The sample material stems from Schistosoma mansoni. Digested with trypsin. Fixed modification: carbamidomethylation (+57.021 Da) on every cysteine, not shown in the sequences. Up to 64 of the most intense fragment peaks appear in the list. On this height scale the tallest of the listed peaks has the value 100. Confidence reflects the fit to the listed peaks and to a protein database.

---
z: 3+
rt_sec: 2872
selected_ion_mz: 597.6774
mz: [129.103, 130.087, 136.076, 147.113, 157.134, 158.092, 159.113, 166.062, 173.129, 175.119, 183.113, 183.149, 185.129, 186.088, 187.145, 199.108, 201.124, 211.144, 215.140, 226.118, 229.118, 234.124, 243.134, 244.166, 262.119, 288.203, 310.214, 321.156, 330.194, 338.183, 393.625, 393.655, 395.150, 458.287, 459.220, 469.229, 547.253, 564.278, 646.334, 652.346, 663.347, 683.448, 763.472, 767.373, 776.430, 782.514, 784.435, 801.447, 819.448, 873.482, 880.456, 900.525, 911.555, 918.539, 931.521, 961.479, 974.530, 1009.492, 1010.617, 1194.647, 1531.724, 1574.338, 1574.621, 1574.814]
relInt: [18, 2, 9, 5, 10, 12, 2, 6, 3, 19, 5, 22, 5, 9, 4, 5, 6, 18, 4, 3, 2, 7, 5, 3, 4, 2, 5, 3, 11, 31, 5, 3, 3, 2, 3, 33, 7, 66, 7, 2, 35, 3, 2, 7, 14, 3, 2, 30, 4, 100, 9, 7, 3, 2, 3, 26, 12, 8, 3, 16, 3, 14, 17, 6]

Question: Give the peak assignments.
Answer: [(175.119, "y1 +R"), (338.183, "y2 +Y"), (564.278, "y4 +PE"), (663.347, "y5 +V"), (776.430, "y6 +I"), (873.482, "y7 +P"), (974.530, "y8 +T"), (918.539, "b8"), (158.092, "y1-NH3"), (321.156, "y2-NH3"), (547.253, "y4-NH3"), (330.194, "b3-H2O"), (458.287, "b4-H2O"), (900.525, "b8-H2O"), (173.129, "VT-CO internal"), (183.113, "VT-H2O internal"), (183.149, "PI-CO internal"), (199.108, "TP internal"), (201.124, "VT internal"), (211.144, "PI internal"), (215.140, "LE-CO internal"), (229.118, "EV internal"), (243.134, "LE internal"), (310.214, "PIV internal"), (136.076, "imm. Y")]

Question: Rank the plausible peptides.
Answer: HPIKLEVTPIVPEYR (confident, 99%)

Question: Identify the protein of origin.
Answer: Nesprin-1 (A0A5K4FED1), residues 2259 to 2273 (not unique: other genes encoding it, 2).